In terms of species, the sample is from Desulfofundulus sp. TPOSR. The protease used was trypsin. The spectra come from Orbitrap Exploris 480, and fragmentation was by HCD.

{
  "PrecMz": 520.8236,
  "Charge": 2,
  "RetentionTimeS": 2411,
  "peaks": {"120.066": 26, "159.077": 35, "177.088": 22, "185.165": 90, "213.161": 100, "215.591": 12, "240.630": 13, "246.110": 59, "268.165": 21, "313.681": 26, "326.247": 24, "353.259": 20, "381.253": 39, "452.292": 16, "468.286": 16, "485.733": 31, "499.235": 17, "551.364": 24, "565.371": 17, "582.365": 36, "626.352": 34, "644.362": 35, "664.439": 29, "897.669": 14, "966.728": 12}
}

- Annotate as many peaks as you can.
  y1 (120.066), y2 (177.088), y7 (644.362), b2 (213.161), b3 (326.247), b6 (551.364), b7 (664.439), y2-H2O (159.077), y3-H2O (246.110), y7-H2O (626.352), a2 (185.165), internal PGL (268.165), internal VIAP (381.253), internal PGLLS (468.286)

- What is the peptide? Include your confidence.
  1. LVIAPGLLSGT (high)

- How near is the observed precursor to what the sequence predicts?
  Calculated m/z: 520.8211; error: +4.7 ppm.

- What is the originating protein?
  Aldehyde ferredoxin oxidoreductase (GFC01_00320, A0A6N7IN37, Desulfofundulus thermobenzoicus), residues 53 to 63; the same sequence is also encoded elsewhere (other genes: 1).

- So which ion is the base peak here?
  The identity of the m/z 213.161 peak is b2: the first 2 residues (LV), charge 1+.